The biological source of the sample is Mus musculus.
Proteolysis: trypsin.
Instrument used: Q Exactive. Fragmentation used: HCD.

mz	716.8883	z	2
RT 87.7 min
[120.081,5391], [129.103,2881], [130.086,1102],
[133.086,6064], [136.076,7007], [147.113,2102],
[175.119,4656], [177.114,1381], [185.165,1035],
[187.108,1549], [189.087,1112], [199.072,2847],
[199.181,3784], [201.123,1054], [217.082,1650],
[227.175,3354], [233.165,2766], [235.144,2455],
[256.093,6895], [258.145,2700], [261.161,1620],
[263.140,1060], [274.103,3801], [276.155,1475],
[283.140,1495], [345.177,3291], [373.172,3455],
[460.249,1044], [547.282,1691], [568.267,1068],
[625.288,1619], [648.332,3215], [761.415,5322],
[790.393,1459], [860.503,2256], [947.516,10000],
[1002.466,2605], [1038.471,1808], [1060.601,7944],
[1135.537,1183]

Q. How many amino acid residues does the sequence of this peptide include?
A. 14 residues long.

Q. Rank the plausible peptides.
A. DTGVISVLTSGLDR
P(correct): 99%

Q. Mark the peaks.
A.
947.516 y9+
1060.601 y10+
256.093 b3-H2O+
761.415 y7+
175.119 y1+
274.103 b3+
373.172 b4+
345.177 a4+
648.332 y6+
199.072 b2-H2O+
258.145 internal TGV
547.282 y5+
217.082 b2+
187.108 internal SV
189.087 a2+
201.123 internal IS
460.249 y4+

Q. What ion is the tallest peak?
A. At m/z 947.516 the ion is y9+, which denotes the last 9 residues (SVLTSGLDR), charge 1+.